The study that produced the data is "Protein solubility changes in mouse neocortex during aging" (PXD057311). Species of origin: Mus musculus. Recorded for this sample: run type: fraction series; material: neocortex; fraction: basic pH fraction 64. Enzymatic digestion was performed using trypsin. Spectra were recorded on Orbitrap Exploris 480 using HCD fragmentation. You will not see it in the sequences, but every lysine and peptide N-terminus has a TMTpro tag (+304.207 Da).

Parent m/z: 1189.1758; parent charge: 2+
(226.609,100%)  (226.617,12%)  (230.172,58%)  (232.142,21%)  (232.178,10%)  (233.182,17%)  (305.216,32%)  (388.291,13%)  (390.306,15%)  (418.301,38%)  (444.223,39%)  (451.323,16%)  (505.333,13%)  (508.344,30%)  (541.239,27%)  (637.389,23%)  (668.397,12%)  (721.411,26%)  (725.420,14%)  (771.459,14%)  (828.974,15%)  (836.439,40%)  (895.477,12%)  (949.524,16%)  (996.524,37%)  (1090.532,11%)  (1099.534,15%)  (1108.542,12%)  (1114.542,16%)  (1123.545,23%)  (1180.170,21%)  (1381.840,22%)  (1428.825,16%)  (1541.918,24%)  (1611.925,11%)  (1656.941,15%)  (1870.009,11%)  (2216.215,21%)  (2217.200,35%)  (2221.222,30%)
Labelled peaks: 451.323 [y1], 508.344 [y2], 637.389 [y3], 895.477 [y5], 996.524 [y6], 1428.825 [y7], 1541.918 [y8], 771.459 [y8++], 1656.941 [y9], 828.974 [y9++], 418.301 [b1], 505.333 [b2], 721.411 [b4], 836.439 [b5], 949.524 [b6], 1381.840 [b7], 1611.925 [b9], 1870.009 [b11], 390.306 [a1], 1180.170 [parent-H2O++], 305.216 [tag ion]
Possible peptides: {"LSTDDLKTEEEGK": "near certain, 99%"}
Modified residues: only the fixed ones; Molecular formula: C84[13C]21H176N18[15N]6O36; Share of listed intensity explained: 48%; Bonds covered: 11 of 12; Protein match: Sodium channel regulatory subunit beta-2 (Scn2b, Q56A07); Order not fixed by the main ion series: T3-D4